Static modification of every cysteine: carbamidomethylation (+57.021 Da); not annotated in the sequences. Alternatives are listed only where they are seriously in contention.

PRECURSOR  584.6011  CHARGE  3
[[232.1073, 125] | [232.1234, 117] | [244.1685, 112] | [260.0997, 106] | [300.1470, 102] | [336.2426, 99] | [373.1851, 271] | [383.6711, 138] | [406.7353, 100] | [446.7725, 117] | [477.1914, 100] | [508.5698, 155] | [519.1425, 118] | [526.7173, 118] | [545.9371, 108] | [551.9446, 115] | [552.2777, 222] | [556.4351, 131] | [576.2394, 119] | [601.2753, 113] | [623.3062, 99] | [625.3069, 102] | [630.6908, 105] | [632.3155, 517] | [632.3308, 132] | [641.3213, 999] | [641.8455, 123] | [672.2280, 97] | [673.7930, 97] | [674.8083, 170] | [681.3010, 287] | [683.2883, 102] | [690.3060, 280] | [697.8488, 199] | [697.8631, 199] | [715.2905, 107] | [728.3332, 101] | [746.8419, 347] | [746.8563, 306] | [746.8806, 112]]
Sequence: CVLPEEDS[Phospho]GELAKPK (highly likely, 90%)
PTMs: phosphorylation on S8
Elemental formula: C71H119N18O29PS
Intensity explained: 43%
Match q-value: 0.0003
Peak assignments:
a(2)	232.1073
y(2)	244.1685
b(3)	373.1851
precursor-H3PO4^3	551.9446
precursor-H3PO4^3 iso1	552.2777
y(12)-H3PO4^2	641.3213
y(12)-H2O^2	681.3010
y(12)^2	690.3060
y(13)-H3PO4^2	697.8631
b(6)	728.3332
y(13)^2	746.8563

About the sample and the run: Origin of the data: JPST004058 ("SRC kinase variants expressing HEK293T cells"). The sample was taken from Homo sapiens. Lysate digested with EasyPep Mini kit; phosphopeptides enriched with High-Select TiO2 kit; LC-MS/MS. Sample conditions: strain: HEK293T; material: cell lysate; extract: TiO2 phosphopeptide enrichment. Digestion protease: trypsin.